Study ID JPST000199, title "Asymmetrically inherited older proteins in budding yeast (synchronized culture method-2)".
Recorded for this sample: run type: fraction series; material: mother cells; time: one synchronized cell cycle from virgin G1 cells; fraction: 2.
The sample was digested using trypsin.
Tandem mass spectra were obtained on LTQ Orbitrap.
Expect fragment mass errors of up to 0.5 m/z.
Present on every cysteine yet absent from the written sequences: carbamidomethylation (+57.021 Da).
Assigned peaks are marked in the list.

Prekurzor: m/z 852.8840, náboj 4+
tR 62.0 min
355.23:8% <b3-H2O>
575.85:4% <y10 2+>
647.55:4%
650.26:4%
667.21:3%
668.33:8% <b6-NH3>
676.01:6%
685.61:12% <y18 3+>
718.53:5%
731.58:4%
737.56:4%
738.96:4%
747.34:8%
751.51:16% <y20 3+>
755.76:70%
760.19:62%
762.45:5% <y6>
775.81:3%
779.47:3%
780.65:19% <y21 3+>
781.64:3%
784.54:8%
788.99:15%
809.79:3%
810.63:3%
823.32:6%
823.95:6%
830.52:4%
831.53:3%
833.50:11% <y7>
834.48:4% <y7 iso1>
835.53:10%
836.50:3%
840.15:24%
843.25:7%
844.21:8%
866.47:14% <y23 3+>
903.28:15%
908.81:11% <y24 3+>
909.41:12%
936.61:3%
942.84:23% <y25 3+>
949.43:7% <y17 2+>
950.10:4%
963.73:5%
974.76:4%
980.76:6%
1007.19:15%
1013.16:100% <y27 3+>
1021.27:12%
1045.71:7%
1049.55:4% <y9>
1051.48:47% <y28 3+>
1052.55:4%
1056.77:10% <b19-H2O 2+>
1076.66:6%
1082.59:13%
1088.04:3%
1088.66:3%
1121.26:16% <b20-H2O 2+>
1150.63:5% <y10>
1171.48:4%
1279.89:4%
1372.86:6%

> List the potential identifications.
QEDPNTQQESVVRPFGMDAETSEADENKEK, probability 99%

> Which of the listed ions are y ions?
y6, y7, y9, y10, y17, y18, y20, y21, y23, y24, y25, y27 and y28.

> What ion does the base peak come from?
Identity of m/z 1013.16: y27 3+ - the last 27 residues (PNTQQESVVRPFGMDAETSEADENKEK), charge 3+.